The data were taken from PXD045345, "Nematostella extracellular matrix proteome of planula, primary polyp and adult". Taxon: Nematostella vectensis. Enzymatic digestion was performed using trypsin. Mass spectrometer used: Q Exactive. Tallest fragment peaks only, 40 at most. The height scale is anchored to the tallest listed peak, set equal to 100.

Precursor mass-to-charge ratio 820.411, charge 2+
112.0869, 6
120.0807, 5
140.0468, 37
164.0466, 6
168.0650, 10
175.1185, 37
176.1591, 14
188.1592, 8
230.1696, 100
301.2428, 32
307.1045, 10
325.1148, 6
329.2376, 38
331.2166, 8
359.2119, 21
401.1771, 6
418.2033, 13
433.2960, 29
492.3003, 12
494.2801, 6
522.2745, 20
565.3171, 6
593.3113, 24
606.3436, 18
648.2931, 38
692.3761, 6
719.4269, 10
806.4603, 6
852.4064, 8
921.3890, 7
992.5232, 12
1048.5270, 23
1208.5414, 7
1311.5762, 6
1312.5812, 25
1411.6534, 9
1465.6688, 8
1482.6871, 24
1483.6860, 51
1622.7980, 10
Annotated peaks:
R-NH3 immonium 112.09
y1+ 175.12
intact tag 230.17
a1+ 301.24
b1+ 329.24
y3-NH3+ 401.18
y3+ 418.20
b2+ 492.30
b3+ 606.34
y5+ 648.29
b4+ 719.43
b5+ 806.46
y8+ 921.39
b7+ 992.52
y11+ 1311.58
Peptide candidates:
1. (+229.16)-VYNLSADTENER, almost certain
Modified residues: a TMT 6/10/11-plex tag on the N-terminus | Molecular formula: C66[13C]4H111N18[15N]O26 | Explained intensity: 47% | Cleavages seen: 8 of 11 | Species: Nematostella vectensis | Precursor neutral mass: 1638.807 Da | Stretches of unproven order: A6-D7, T8-E9, N10-E11